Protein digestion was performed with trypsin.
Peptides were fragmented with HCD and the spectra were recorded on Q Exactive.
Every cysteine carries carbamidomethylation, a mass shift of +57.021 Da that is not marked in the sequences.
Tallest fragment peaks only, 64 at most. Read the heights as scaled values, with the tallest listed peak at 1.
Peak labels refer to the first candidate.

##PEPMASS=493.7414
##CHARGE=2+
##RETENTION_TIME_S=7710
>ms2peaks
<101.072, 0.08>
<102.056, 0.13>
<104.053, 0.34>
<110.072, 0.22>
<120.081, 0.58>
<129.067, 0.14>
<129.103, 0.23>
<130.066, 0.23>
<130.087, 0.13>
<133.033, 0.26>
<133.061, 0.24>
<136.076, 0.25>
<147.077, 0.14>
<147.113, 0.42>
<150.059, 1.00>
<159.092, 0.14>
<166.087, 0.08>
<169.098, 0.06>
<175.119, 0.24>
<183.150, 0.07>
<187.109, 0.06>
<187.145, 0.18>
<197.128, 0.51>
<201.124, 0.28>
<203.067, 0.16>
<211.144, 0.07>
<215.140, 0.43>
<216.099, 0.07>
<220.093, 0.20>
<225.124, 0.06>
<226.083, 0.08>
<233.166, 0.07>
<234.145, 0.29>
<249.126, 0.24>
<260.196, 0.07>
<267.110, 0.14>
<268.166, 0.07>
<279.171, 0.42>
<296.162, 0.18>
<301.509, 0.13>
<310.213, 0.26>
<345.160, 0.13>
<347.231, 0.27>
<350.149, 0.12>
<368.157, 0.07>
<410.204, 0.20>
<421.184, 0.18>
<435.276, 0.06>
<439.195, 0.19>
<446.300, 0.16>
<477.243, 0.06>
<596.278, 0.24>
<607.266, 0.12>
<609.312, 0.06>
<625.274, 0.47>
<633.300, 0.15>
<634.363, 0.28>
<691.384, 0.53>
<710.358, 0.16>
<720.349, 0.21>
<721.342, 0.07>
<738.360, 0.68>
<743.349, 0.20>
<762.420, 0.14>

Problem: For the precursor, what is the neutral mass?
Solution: 985.468 Da, found by subtracting 1.00728 from the m/z and multiplying the difference by 2.

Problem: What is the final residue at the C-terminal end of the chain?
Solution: Methionine (M)

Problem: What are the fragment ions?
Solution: y_1+ (150.06), y_2+ (249.13), b_2+ (267.11), b_3+ (368.16), b_4+ (439.20), b_5+ (625.27), b_6+ (738.36), b_3-H2O+ (350.15), b_4-H2O+ (421.18), b_5-H2O+ (607.27), b_6-H2O+ (720.35), a_1+ (102.06), immonium M (104.05), immonium H (110.07), immonium W (159.09)

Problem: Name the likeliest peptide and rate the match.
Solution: EHTAWLVM (0.99)